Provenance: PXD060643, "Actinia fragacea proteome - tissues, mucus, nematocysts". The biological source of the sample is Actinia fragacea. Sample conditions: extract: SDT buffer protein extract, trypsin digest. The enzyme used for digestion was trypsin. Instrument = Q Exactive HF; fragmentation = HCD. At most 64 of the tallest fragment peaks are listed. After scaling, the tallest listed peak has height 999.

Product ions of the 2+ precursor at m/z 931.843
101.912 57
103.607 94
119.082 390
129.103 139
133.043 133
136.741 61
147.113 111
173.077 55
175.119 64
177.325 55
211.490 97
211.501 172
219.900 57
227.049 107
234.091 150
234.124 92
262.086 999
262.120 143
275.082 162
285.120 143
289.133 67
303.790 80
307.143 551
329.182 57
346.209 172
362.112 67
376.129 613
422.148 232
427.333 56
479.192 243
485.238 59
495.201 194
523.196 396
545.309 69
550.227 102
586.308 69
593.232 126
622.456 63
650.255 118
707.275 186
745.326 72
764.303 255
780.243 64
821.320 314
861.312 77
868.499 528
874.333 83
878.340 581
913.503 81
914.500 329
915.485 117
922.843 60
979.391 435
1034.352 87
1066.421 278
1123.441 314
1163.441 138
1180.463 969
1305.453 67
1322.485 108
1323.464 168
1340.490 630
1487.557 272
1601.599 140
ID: TC(cam)NFC(cam)GGSTGGGGGNGDC(cam)K
Conf.: 90%
Modified residues: carbamidomethylation on C2, carbamidomethylation on C5 and carbamidomethylation on C18
Molecular formula: C69H107N25O30S3
Theoretical neutral mass: 1861.6778 Da
Intensity explained: 73%
Bonds covered: 16 of 18
Protein: Metalloendopeptidase (LOC116290089, A0A6P8HBG8)
Protein positions: 548-566
Measured neutral mass: 1861.671 Da
Fragment annotation:
101.912 57 unknown
103.607 94 unknown
119.082 390 unknown
129.103 139 y1-H2O
133.043 133 imm(C(cam))
136.741 61 unknown
147.113 111 y1
173.077 55 unknown
175.119 64 unknown
177.325 55 unknown
211.490 97 unknown
211.501 172 unknown
219.900 57 unknown
227.049 107 unknown
234.091 150 a2
234.124 92 internal-NF-CO
262.086 999 b2
262.120 143 internal-NF
275.082 162 internal-C(cam)N
285.120 143 unknown
289.133 67 y2-H2O
303.790 80 unknown
307.143 551 y2
329.182 57 unknown
346.209 172 unknown
362.112 67 internal-C(cam)GGS
376.129 613 b3
422.148 232 internal-C(cam)NF
427.333 56 unknown
479.192 243 y4
485.238 59 unknown
495.201 194 a4
523.196 396 b4
545.309 69 unknown
550.227 102 unknown
586.308 69 unknown
593.232 126 y5
622.456 63 unknown
650.255 118 y6
707.275 186 y7
745.326 72 unknown
764.303 255 y8
780.243 64 b7-NH3
821.320 314 y9
861.312 77 y10-NH3
868.499 528 unknown
874.333 83 unknown
878.340 581 y10
913.503 81 unknown
914.500 329 unknown
915.485 117 unknown
922.843 60 precursor-H2O²⁺
979.391 435 y11
1034.352 87 unknown
1066.421 278 y12
1123.441 314 y13
1163.441 138 y14-NH3
1180.463 969 y14
1305.453 67 unknown
1322.485 108 y15-H2O
1323.464 168 y15-NH3
1340.490 630 y15
1487.557 272 y16
1601.599 140 y17